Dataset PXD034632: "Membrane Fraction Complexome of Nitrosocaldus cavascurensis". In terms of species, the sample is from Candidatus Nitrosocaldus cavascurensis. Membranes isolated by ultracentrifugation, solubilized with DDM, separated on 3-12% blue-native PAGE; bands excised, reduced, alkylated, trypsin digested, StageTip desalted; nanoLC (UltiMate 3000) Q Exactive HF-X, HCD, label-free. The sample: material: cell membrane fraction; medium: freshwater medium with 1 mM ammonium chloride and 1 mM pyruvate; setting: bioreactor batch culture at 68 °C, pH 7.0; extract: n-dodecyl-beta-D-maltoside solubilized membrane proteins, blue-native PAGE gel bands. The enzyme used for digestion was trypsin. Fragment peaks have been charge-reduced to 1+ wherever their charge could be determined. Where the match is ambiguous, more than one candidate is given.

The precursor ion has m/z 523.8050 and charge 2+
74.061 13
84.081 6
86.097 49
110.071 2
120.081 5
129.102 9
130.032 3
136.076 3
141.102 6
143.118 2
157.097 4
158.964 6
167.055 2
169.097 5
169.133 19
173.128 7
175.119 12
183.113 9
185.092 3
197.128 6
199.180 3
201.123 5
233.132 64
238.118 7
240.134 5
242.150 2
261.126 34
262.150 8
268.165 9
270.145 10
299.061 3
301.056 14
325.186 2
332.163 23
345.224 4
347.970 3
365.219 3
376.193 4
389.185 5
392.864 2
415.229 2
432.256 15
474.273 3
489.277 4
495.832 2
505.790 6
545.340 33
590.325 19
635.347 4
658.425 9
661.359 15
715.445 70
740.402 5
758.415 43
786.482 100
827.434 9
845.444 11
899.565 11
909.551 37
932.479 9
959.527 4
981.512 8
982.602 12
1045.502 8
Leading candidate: M[Oxidation]LAGIISGLR (prob. 99%)
PTMs: oxidation on M1
Monoisotopic mass: 1045.5954 Da
Precursor mass error: +0.0 ppm
Matched intensity: 57%
Protein: K(+)-insensitive pyrophosphate-energized proton pump (hppA, A0A2K5AQX4)
Residues: 362-371
Observed mass: 1045.595 Da
Termini: one end was not made by the enzyme
Order taken from the database: G8-L9
Peak annotations:
y1 +R	175.119
y3 +GL	345.224
y4 +S	432.256
y5 +I	545.340
y6 +I	658.425
y7 +G	715.445
y8 +A	786.482
y9 +L	899.565
b2 +M[Oxidation]L	261.126
b3 +A	332.163
b4 +G	389.185
y4-NH3	415.229
b2-CH4SO	197.128
b3-CH4SO	268.165
b4-CH4SO	325.186
a2	233.132
int. IS-CO	173.128
int. IS-H2O	183.113
int. IS	201.123
int. LAG	242.150
L/I immonium	86.097